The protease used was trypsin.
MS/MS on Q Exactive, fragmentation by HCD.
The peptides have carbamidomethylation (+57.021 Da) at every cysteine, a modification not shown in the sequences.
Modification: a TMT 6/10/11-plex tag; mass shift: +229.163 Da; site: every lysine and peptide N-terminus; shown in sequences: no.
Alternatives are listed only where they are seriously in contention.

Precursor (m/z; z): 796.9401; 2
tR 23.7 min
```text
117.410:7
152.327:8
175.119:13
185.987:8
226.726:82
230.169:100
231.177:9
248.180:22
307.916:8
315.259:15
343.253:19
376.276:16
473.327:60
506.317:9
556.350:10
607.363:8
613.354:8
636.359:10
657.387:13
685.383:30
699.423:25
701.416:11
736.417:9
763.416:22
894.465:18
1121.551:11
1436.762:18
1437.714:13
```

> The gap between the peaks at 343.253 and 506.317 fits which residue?
That is a gap of 163.064, so it matches tyrosine (Y) (residue mass 163.063).

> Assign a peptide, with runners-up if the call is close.
LYEQMPEPK (99%)

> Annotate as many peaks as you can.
{"230.169": "tag ion", "473.327": "y2", "699.423": "y4", "763.416": "b4", "343.253": "b1", "894.465": "b5", "376.276": "y1", "315.259": "a1", "506.317": "b2", "231.177": "tag ion isotope", "607.363": "a3"}